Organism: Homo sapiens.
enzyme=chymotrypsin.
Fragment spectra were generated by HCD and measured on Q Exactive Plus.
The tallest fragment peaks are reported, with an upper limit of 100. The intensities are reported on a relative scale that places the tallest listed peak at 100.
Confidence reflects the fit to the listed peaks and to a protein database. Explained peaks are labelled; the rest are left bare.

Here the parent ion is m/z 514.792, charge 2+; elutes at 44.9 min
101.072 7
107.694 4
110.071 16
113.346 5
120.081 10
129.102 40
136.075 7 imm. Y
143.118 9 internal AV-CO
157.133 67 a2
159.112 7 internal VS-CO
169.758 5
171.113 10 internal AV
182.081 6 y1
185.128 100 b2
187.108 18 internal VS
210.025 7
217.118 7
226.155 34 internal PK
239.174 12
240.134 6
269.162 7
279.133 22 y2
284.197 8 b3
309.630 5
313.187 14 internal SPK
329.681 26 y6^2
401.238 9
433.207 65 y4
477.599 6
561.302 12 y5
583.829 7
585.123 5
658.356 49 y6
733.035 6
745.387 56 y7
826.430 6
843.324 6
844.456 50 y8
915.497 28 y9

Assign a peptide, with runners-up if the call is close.
IAVSPKPGPY, secure